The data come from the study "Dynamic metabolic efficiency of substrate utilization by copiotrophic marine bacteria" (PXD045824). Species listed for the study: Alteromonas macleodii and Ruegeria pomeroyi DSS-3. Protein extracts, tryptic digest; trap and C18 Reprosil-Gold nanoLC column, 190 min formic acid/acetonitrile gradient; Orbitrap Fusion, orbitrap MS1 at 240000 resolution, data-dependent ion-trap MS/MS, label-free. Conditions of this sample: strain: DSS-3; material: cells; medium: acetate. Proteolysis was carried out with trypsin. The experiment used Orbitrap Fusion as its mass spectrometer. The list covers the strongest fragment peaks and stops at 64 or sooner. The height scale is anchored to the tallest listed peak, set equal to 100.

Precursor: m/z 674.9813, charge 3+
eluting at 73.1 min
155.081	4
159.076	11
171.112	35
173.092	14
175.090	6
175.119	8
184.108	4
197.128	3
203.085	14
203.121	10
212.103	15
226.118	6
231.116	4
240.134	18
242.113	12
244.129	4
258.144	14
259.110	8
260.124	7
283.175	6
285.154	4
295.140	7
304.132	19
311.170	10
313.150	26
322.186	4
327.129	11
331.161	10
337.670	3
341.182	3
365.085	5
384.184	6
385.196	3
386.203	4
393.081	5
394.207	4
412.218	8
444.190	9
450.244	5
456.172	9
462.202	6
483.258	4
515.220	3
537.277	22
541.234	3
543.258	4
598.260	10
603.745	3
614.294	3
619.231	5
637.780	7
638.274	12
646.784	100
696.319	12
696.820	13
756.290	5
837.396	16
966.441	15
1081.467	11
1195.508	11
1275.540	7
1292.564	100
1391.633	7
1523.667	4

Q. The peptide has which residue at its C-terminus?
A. Arginine, written R.

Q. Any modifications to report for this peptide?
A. Modifications to report: none.

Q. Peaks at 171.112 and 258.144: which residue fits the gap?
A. The two peaks differ by 87.032; this matches serine (S), residue mass 87.032.

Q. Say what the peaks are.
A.
- y1+, 175.119
- y2+, 322.186
- y3+, 450.244
- y4+, 537.277
- y5++, 337.670
- y6+, 837.396
- y7+, 966.441
- y8+, 1081.467
- y8++, 541.234
- y9+, 1195.508
- y9++, 598.260
- y10+, 1292.564
- y10++, 646.784
- y11+, 1391.633
- y11++, 696.319
- b2+, 171.112
- b3+, 258.144
- y10-NH3+, 1275.540
- y10-H2O++, 637.780
- y10-NH3++, 638.274
- b3-H2O+, 240.134
- b4-H2O+, 311.170
- b5-H2O+, 412.218
- b6-H2O+, 483.258
- b7-H2O+, 614.294
- internal AT-H2O, 155.081
- internal AS, 159.076
- internal AT, 173.092
- internal AM-CO, 175.090
- internal PN-CO, 184.108
- internal VP, 197.128
- internal AM, 203.085
- internal MV-CO, 203.121
- internal PN, 212.103
- internal ATA-H2O, 226.118
- internal MV, 231.116
- internal SAT-H2O, 242.113
- internal ATA, 244.129
- internal SAT, 260.124
- internal TAM, 304.132
- internal PND, 327.129
- internal ASAT, 331.161
- internal PNDE, 456.172
- internal PNDEY, 619.231
- internal PNDEYH, 756.290
- y11++ isotope, 696.820

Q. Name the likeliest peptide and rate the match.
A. {"VASATAMVPNDEYHSQFR": "near certain"}

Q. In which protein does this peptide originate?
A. Alkylhydroperoxidase AhpD family core domain protein (SPO3757, Q5LM06, Ruegeria pomeroyi), residues 173 to 190.